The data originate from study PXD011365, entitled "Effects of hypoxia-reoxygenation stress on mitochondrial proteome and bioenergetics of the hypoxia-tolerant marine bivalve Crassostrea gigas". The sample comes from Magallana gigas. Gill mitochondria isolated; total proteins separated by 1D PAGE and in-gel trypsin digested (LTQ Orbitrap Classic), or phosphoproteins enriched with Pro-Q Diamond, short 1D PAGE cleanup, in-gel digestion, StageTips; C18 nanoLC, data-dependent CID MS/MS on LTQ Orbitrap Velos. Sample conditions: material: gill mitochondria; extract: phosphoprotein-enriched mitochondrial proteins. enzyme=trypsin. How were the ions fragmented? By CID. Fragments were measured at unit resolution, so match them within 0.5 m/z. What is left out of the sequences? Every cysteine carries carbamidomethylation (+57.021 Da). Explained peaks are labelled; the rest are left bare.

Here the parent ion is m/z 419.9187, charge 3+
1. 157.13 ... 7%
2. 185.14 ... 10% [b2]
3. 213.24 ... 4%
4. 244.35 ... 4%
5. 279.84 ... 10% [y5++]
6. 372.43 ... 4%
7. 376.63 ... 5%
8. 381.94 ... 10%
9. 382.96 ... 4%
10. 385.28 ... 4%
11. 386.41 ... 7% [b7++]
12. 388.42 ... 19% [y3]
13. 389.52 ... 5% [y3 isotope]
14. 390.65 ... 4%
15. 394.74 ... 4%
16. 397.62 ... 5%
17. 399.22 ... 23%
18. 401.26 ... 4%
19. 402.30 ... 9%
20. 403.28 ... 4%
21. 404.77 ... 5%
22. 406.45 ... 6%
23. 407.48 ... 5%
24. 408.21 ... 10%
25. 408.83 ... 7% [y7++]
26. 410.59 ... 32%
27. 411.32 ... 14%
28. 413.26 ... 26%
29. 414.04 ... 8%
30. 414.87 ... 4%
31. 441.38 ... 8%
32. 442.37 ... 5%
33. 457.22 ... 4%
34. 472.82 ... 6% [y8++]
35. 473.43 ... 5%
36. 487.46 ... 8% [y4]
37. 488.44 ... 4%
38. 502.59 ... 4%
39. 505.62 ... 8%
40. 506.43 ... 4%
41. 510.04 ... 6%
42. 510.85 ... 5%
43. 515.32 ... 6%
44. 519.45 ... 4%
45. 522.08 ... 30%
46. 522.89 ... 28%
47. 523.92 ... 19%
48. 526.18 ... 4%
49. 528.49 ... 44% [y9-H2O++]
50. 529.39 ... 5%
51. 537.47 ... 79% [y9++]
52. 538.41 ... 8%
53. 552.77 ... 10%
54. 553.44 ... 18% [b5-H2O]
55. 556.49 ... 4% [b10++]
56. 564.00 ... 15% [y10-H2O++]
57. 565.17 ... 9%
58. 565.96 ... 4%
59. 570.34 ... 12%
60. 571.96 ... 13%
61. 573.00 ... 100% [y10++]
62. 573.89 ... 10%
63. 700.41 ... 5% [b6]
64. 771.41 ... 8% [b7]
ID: LAEKEEAVLKK
Probability: 0.99
Modifications: none
Precursor error: +0.2 ppm
Bond coverage: 8 of 10
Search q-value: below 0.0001
Measured neutral mass: 1256.734 Da
Residues whose order the peaks leave open: L9-K10